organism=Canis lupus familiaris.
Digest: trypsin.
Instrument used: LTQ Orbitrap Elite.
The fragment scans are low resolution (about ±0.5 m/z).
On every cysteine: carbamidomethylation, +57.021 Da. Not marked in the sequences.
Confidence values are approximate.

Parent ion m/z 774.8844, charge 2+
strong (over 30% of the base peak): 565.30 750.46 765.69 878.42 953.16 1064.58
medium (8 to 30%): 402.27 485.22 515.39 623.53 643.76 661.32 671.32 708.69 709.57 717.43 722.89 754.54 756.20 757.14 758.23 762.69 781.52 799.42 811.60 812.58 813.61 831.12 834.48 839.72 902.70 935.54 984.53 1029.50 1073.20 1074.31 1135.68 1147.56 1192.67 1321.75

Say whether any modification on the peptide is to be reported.
None to report.

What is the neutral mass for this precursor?
The value is 1547.754 Da, the product of (m/z − 1.00728) and 2.

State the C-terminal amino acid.
R, arginine.

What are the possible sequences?
NLEQWQGQYGGLR - very strong, 99%

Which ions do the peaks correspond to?
y4 402.27
b4 485.22
y5 565.30
y11++ 661.32
b5 671.32
y7 750.46
p-H2O++ 765.69
b6 799.42
y8 878.42
b8 984.53
y9 1064.58
b9 1147.56
y10 1192.67
y11 1321.75

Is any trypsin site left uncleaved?
None present.

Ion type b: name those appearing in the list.
b4, b5, b6, b8 and b9.